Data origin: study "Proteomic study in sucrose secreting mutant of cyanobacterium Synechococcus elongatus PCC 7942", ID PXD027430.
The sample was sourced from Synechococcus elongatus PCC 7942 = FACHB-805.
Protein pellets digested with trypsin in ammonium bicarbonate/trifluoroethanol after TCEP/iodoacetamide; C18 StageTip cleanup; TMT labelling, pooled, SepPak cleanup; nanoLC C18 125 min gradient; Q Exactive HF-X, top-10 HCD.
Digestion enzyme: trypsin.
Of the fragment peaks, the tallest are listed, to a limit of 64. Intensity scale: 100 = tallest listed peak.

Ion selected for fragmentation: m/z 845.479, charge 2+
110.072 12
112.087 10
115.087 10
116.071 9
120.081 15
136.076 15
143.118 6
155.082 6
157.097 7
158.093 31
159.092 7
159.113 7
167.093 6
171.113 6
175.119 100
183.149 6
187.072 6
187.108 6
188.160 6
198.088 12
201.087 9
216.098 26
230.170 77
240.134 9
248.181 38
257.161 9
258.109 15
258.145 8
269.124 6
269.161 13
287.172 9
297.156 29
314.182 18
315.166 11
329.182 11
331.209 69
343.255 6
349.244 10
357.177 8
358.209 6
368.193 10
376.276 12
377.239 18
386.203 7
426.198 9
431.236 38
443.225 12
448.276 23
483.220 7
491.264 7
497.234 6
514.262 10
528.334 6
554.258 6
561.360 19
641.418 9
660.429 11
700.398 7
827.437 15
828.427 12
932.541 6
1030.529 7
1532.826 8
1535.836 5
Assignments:
m/z 175.12: y_1 +R
m/z 431.24: y_4 +AQG
m/z 1030.53: y_10
m/z 377.24: b_1 +[TMT6plex]-F
m/z 448.28: b_2 +A
m/z 561.36: b_3 +L
m/z 660.43: b_4 +V
m/z 932.54: b_7 +TGN
m/z 158.09: y_1-NH3
m/z 349.24: a_1
m/z 240.13: internal VTG-H2O
m/z 258.15: internal VTG
m/z 112.09: R-NH3 immonium
m/z 120.08: F immonium
m/z 230.17: tag ion
ID: [TMT6plex]-FALVTGNVLDAQGR (confident, 99%)
Molecular formula: C72[13C]4H125N20[15N]O22; Calculated mass: 1688.9413 Da; Bond coverage: 7 of 13; Measured neutral mass: 1688.943 Da; Residues whose order the peaks leave open: T5-N7, V8-D10, A11-G13